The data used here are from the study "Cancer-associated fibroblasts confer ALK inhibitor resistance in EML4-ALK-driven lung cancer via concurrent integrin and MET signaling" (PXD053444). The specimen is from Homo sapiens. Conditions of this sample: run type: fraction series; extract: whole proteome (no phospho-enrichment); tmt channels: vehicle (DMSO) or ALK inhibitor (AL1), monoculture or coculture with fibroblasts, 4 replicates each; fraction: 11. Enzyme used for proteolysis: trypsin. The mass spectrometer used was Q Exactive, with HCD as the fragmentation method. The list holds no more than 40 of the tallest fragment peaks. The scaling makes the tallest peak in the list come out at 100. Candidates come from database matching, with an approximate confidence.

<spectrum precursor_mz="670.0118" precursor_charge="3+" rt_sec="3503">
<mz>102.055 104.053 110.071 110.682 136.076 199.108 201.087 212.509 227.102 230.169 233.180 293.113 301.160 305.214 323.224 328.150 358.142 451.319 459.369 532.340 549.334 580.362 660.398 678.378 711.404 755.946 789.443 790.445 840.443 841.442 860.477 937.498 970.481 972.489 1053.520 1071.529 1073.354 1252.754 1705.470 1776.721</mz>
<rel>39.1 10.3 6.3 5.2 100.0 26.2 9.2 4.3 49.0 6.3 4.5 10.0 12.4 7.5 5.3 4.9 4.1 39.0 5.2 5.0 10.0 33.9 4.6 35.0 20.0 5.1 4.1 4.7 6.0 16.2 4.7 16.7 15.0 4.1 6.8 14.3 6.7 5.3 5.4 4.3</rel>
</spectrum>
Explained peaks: y1 = 451.32; y2 = 580.36; y3 = 711.40; y4 = 840.44; y5 = 937.50; b2 = 549.33; b3 = 678.38; b4 = 841.44; b5 = 970.48; b6 = 1071.53; b6-H2O = 1053.52; internal-TP = 199.11; internal-PE = 227.10; internal-EY = 293.11; internal-ETP = 328.15; internal-PEM = 358.14; imm. E = 102.06; imm. M = 104.05; imm. Y = 136.08; cleaved tag = 305.21
Assignment: [TMTpro]-PFEYETPEMEK[TMTpro] (0.99)
Modifications: a TMTpro tag on the N-terminus and a TMTpro tag on K11
Share of listed intensity explained: 80%
Bonds covered: 9 of 10
Taxon: Homo sapiens
Order taken from the database: P1-F2